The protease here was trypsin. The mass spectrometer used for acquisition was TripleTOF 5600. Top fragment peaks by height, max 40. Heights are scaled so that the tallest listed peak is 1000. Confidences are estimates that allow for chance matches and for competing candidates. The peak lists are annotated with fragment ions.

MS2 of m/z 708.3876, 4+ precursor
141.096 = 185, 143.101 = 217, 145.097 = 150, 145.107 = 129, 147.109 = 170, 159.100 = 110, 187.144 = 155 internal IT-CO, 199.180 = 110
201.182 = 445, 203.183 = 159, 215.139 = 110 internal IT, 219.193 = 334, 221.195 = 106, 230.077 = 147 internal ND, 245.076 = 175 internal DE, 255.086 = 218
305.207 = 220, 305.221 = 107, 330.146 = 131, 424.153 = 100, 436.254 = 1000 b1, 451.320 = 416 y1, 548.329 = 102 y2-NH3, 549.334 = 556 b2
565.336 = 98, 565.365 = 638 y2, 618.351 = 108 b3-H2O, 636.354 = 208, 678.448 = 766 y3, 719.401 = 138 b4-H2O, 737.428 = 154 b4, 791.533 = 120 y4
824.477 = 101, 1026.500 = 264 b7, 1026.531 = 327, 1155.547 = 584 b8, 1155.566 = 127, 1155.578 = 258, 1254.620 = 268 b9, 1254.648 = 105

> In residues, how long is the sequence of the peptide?
Number of residues: 21.

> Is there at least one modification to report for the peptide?
The answer is yes: an iTRAQ 8-plex tag on the N-terminus and an iTRAQ 8-plex tag on K21.

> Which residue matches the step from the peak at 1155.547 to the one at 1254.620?
The spacing comes out at 99.073. That corresponds to valine (V), residue mass 99.068.

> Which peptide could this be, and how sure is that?
(itraq8)-MISTSSDEVIITNDGATILNK(itraq8)
Est. probability: 99%

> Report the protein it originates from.
T-complex protein 1 subunit delta (Ahy_B03g062418, A0A444ZUB2), residues 54 to 74 (other genes whose proteins hold it: 1).

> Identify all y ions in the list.
y1, y2, y3 and y4.